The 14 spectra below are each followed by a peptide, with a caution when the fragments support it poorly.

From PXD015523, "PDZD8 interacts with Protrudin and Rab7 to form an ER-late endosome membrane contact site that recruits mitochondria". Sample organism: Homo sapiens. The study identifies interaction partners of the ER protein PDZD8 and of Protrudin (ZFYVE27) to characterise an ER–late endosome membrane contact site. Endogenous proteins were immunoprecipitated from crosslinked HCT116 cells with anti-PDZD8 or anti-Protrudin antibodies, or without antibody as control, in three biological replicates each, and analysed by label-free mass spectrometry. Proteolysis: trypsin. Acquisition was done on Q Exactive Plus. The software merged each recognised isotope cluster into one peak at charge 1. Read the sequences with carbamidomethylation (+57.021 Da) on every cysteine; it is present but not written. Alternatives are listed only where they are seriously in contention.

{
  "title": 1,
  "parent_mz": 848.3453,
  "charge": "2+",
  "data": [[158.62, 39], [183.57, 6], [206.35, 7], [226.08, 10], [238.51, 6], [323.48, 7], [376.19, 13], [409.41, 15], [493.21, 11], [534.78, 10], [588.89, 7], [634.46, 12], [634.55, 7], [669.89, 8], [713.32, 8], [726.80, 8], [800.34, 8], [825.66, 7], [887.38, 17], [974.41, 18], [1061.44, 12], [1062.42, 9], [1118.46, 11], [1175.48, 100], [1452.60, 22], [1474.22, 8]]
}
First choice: EMSETHHWHGNETT (weak)
What each peak is: y9 (1118.46), b9 (1175.48)

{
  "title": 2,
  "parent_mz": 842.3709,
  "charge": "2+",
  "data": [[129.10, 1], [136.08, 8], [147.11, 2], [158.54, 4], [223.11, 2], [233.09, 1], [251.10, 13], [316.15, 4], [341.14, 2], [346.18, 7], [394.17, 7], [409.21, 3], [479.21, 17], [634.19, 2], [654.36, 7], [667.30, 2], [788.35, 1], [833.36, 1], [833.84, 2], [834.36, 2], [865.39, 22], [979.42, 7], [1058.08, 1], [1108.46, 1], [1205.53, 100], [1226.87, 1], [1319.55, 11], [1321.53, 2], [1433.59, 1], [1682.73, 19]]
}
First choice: unassigned

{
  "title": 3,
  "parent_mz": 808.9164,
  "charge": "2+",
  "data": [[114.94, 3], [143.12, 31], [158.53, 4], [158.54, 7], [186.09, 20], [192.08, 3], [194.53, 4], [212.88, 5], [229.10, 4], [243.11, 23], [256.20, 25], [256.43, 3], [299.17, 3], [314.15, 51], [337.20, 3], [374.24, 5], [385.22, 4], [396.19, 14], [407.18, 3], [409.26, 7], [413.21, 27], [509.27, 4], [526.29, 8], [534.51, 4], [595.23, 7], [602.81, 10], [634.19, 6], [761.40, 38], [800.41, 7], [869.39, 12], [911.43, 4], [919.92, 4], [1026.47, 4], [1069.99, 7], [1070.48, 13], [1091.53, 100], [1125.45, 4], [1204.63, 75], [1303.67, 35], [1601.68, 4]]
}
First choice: unidentified

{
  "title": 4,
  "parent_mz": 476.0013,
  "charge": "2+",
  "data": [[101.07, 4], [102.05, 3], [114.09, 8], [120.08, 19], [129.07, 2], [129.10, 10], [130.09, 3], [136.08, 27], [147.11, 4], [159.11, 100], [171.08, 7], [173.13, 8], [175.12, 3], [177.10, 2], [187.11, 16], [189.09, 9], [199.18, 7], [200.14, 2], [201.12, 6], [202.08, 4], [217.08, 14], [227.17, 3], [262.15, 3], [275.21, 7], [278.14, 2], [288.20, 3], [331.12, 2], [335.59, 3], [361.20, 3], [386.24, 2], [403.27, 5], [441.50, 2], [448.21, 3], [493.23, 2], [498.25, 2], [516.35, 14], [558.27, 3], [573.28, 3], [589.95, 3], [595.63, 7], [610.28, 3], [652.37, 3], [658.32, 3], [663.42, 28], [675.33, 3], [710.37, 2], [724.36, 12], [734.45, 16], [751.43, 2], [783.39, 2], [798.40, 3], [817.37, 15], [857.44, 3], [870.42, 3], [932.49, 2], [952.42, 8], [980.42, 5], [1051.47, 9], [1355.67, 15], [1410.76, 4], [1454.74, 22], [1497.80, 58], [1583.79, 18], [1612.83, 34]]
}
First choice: unidentified

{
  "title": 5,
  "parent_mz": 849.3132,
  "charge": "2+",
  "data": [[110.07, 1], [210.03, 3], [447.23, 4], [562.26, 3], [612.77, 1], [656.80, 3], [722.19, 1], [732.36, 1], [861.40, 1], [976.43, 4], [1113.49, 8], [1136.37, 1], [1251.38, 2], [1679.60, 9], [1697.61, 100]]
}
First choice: unidentified

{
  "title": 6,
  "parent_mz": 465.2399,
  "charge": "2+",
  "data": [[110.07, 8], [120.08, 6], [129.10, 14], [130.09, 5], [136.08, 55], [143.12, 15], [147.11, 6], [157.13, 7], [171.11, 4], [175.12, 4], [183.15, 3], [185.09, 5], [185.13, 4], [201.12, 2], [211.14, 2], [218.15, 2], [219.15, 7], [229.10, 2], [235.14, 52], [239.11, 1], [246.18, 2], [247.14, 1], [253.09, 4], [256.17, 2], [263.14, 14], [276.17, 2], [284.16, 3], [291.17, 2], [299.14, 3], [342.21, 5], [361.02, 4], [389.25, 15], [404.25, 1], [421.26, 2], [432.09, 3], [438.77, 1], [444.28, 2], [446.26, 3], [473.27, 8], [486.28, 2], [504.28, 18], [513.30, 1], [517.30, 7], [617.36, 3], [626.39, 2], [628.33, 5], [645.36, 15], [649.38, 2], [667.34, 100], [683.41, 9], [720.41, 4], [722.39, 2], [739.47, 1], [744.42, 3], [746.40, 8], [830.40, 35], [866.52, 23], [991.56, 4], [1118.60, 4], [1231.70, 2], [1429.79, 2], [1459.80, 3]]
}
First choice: VYYDLTR (strong)
What each peak is: Imm-Y (136.08), y1 (175.12), a2 (235.14), b2 (263.14), y2 (276.17), y3 (389.25), y4 (504.28), y5 (667.34), y6 (830.40)

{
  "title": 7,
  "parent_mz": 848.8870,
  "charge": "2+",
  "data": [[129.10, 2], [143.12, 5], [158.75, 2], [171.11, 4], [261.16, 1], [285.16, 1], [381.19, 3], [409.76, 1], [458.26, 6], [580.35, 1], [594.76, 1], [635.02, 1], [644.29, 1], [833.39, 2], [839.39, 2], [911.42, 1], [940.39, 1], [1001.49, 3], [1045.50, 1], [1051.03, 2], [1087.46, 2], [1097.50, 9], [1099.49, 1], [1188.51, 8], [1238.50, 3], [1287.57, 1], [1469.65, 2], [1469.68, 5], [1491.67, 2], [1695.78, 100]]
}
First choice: unassigned

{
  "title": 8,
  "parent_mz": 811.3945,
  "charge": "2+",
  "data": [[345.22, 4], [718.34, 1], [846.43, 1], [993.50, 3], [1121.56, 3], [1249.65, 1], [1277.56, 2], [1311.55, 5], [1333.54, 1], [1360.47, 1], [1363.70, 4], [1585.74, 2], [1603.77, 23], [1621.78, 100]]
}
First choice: EENKQFKEEDGLR (strong)
What each peak is: y3 (345.22), y6 (718.34), y7 (846.43), y8 (993.50), y9 (1121.56), y10 (1249.65), b10 (1277.56), y11 (1363.70), precursor (1621.78)

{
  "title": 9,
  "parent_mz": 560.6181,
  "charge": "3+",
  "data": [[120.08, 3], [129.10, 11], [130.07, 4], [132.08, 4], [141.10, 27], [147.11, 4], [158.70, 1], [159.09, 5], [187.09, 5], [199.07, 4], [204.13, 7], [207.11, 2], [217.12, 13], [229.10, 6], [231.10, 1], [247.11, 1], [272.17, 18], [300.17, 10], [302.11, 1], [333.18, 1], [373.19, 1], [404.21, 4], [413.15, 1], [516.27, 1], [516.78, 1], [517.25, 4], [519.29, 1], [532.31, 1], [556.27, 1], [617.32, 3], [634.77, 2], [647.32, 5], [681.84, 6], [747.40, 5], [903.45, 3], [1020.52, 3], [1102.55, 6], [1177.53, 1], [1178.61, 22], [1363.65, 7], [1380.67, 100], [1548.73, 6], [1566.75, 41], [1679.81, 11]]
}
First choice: LWSDFKDQQKAEGK (very strong)
What each peak is: Imm-F (120.08), y1-18 (129.10), y1 (147.11), Imm-W (159.09), y2 (204.13), a2 (272.17), b2 (300.17), y3 (333.18), y4 (404.21), y9^2 (516.27), y5 (532.31), y11^2 (647.32), y12-18^2 (681.84), y8 (903.45), y10 (1178.61), y12-17 (1363.65), y12 (1380.67), y13-18 (1548.73), y13 (1566.75)

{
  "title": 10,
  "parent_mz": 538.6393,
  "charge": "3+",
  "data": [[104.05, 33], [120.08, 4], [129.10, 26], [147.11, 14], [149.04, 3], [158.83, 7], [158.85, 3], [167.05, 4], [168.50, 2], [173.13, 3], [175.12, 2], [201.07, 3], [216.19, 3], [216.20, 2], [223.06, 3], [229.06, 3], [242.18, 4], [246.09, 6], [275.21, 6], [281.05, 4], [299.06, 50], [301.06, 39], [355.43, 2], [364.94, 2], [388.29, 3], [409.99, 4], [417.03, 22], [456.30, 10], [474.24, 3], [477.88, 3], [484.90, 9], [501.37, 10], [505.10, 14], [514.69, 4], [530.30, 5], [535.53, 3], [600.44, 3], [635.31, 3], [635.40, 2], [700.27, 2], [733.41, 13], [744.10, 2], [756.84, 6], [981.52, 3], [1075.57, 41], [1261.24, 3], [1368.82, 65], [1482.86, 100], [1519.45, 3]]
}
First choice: MNSDRVPDVVLIKK (very strong)
What each peak is: Imm-M (104.05), y1-18 (129.10), y1 (147.11), b2-17 (229.06), int IK (242.18), b2 (246.09), y2 (275.21), y3 (388.29), y8^2 (456.30), y4 (501.37), y5 (600.44), y13-17^2 (733.41), y12 (1368.82), y13 (1482.86)

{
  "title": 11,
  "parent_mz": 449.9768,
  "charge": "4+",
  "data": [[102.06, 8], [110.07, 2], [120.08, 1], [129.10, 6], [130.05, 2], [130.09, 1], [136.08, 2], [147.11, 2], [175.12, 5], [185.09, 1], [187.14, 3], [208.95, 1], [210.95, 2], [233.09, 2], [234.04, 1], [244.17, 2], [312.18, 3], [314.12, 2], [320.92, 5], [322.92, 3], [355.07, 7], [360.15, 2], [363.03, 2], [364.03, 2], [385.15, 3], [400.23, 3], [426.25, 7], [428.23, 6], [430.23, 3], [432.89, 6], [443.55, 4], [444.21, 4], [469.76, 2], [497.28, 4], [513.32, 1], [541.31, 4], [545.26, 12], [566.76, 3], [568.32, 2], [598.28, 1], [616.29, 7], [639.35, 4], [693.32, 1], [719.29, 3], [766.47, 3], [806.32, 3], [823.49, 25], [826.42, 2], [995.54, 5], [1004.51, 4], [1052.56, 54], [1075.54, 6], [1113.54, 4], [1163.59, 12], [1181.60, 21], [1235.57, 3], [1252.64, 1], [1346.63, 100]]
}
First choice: KATEDAEGGDGPRLPQR (very strong)
What each peak is: Imm-E (102.06), y1 (175.12), y3 (400.23), b4 (430.23), y8^2 (469.76), y4 (513.32), b5 (545.26), b6-18 (598.28), b6 (616.29), y6 (766.47), y7 (823.49), y9 (995.54), y10 (1052.56), y11-18 (1163.59), y11 (1181.60), y12 (1252.64)

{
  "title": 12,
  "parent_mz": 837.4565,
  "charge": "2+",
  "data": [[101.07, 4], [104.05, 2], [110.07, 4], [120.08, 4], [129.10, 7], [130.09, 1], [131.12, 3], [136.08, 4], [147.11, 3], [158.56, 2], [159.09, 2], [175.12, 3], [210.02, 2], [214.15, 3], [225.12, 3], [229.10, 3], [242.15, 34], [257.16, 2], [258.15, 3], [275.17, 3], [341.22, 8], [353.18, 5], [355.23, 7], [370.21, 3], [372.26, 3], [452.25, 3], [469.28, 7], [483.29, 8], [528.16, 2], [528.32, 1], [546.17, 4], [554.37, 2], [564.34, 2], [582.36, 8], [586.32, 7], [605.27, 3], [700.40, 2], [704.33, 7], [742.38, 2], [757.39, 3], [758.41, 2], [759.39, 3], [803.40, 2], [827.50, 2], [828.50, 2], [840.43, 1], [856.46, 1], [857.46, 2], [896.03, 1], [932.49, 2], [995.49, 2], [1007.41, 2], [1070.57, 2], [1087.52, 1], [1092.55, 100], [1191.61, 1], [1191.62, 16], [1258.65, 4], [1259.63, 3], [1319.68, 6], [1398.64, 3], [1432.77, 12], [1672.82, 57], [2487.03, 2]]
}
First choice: IQLQVPFSATMSPVR (strong)
What each peak is: Imm-Q (101.07), Imm-M (104.05), Imm-F (120.08), y1 (175.12), a2 (214.15), b2-17 (225.12), b2 (242.15), y2-17 (257.16), int LQV (341.22), b3 (355.23), int QLQ (370.21), int QLQV (469.28), b4 (483.29), a5 (554.37), b5 (582.36), y9 (995.49), y10 (1092.55), y11 (1191.62), y12 (1319.68), y13 (1432.77)

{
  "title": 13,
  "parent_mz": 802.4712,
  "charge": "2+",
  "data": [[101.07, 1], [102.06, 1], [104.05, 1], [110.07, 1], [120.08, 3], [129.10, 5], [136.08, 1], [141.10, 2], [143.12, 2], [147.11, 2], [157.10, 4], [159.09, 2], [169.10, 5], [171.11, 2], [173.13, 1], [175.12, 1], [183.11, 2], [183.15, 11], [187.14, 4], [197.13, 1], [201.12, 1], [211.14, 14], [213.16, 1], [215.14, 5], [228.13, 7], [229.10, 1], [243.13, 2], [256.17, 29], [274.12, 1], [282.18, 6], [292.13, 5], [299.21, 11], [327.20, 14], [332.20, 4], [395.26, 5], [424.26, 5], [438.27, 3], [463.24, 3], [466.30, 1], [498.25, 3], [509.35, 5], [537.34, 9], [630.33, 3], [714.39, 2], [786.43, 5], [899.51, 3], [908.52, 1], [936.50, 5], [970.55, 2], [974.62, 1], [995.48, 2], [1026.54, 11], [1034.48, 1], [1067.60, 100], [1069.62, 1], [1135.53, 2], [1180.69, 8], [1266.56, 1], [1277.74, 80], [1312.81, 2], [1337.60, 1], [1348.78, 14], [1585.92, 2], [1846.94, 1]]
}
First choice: VGVAPLPAIRPQLCL (very strong)
What each peak is: Imm-Q (101.07), a2 (129.10), int AP-28 (141.10), int VA-28 (143.12), b2 (157.10), int AP (169.10), int VA (171.11), int PL-28 (183.15), int PL (211.14), int GVA (228.13), b3 (256.17), y2-18 (274.12), int APL (282.18), y2 (292.13), a4 (299.21), b4 (327.20), int LPAI (395.26), b5 (424.26), a6 (509.35), b6 (537.34), y5 (630.33), y6 (786.43), y7 (899.51), y8 (970.55), b10 (974.62), y9 (1067.60), y10 (1180.69), y11 (1277.74), b13 (1312.81), y12 (1348.78)

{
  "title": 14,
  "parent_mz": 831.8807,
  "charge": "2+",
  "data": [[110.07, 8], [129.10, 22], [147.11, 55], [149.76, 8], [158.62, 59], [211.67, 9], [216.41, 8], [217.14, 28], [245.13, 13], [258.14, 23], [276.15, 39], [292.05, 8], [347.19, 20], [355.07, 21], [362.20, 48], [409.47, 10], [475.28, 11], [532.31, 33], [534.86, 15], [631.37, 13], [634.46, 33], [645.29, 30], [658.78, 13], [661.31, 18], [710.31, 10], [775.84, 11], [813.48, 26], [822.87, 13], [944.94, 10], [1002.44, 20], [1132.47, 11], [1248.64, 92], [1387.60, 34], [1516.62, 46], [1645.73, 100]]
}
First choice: LMENGRWDEANAEK (strong)
What each peak is: y1-18 (129.10), y1 (147.11), a2 (217.14), b2 (245.13), y2-18 (258.14), y2 (276.15), y3 (347.19), y11^2 (645.29), b11^2 (658.78), y6 (661.31), precursor-18^2 (822.87), b8 (1002.44), b12 (1387.60)